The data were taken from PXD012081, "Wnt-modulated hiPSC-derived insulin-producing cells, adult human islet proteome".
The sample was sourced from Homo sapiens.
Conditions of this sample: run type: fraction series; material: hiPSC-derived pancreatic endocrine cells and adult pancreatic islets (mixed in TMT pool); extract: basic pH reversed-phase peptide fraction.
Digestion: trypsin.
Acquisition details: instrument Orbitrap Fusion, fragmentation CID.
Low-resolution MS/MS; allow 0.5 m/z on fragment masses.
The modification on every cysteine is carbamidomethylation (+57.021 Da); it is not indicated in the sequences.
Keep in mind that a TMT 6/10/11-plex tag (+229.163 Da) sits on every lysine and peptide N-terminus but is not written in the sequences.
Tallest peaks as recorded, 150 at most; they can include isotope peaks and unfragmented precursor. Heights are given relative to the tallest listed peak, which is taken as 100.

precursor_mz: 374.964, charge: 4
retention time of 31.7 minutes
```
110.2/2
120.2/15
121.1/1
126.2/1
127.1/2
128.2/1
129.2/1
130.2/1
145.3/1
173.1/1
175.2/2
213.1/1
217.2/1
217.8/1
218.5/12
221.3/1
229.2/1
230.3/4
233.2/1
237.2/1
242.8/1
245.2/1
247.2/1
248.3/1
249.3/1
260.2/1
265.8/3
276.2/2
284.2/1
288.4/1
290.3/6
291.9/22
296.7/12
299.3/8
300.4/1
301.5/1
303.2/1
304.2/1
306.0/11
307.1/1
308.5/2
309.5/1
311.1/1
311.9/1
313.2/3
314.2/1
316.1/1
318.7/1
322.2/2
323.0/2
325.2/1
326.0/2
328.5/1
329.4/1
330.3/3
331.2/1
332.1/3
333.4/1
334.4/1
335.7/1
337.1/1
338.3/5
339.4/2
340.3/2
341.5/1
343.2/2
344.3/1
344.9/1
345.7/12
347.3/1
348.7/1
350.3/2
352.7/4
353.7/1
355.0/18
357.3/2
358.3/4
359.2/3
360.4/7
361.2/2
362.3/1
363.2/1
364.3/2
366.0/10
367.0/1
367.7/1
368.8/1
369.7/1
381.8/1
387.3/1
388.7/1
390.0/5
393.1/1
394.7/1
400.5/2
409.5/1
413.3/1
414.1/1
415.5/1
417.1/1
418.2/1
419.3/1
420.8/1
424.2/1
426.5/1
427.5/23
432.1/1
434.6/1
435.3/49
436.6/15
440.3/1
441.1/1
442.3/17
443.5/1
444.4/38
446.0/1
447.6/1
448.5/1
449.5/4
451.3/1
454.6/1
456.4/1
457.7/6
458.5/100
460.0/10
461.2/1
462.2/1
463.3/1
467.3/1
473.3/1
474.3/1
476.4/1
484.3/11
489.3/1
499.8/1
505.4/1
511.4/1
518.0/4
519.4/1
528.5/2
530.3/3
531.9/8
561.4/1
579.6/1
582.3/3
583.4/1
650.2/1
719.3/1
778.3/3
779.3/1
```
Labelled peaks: 458.5 b6 2+, 435.3 y3, 291.9 y4 2+, 355.0 b7 3+, 442.3 b2, 120.2 imm(F), 218.5 y3 2+, 306.0 b6 3+, 460.0 y7 2+, 531.9 b7 2+, 360.4 y5 2+, 290.3 b3 2+, 390.0 b5 2+, 338.3 y2, 582.3 y4, 175.2 y1, 583.4 y4 isotope
Candidate peptides:
1) LVHAQHFPYR | 99%
Chemical formula: C68[13C]4H106N19[15N]O15
Protein match: Zinc finger protein 574 (ZNF574, Q6ZN55)
Location: 571-580
Protein's organism: Homo sapiens
Observed mass: 1495.827 Da
Order not shown by the fragments: L1-V2, A4-Q5